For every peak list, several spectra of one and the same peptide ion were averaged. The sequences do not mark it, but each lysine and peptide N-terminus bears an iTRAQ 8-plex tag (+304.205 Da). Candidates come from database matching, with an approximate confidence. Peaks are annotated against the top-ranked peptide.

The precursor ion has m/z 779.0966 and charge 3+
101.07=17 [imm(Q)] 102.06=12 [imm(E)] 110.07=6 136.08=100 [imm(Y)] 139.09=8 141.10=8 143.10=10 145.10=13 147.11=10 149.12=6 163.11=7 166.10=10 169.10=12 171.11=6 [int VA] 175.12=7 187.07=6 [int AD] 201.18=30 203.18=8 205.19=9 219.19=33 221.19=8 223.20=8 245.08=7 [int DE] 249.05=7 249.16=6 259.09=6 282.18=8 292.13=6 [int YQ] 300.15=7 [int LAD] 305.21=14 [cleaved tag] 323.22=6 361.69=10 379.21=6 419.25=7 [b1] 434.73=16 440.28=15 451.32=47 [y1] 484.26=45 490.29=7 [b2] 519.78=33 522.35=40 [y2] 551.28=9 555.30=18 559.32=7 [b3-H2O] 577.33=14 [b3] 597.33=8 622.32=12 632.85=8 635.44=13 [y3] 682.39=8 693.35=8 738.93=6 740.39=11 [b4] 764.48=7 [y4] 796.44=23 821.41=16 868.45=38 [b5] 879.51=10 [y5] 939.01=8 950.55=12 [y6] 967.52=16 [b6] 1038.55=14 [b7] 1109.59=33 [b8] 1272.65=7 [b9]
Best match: NASYQVAAYLADEIAK [firm]
Mods: only the fixed ones | Calculated mass: 2334.2681 Da

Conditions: Sample organism: Escherichia coli. Fragmentation by HCD.